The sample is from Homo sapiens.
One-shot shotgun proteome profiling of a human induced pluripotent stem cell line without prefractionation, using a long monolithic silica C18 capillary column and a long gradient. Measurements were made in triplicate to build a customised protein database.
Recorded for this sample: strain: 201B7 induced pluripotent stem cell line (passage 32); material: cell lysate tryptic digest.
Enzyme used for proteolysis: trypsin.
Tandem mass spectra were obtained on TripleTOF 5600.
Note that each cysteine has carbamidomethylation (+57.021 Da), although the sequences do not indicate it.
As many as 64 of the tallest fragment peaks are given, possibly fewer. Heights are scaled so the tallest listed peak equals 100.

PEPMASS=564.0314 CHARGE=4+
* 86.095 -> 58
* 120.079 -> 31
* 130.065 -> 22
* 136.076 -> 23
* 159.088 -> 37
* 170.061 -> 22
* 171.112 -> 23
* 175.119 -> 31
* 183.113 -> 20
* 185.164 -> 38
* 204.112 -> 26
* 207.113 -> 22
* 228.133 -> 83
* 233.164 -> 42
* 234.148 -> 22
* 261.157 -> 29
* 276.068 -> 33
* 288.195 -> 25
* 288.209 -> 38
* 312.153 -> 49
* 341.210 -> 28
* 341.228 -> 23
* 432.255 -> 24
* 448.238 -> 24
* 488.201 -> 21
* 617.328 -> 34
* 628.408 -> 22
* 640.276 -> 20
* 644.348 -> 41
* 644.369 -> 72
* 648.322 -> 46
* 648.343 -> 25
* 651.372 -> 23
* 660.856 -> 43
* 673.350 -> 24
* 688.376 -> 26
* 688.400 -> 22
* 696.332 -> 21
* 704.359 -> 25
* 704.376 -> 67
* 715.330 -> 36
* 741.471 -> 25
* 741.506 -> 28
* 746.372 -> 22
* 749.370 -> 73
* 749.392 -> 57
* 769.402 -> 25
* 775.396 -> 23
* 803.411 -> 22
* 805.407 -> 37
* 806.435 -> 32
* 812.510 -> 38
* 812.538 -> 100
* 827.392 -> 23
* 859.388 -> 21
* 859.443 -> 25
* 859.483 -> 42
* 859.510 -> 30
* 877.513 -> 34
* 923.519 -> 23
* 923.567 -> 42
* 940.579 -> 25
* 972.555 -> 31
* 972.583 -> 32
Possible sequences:
* GAVLVCDMSSNFLSKPVDVSK (90%)
PTMs: only the fixed ones
Molecular formula: C97H161N25O32S2
Backbone bonds with an ion: 9 of 20
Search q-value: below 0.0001
From protein: Phosphoserine aminotransferase (PSAT1, Q9Y617)
Organism: Homo sapiens
Order not fixed by the main ion series: G1-V3, L4-D7, S10-F12, S14-K15, P16-V17, D18-V19, S20-K21
Explained peaks:
* 234.148 = y2 +SK
* 448.238 = y4 +DV
* 644.369 = y6 +PV
* 859.483 = y8 +SK
* 972.583 = y9 +L
* 660.856 = y12++ +SNF
* 704.376 = y13++ +S
* 228.133 = b3 +GAV
* 715.330 = b7
* 312.153 = int. PVD
* 86.095 = L/I immonium
* 120.079 = F immonium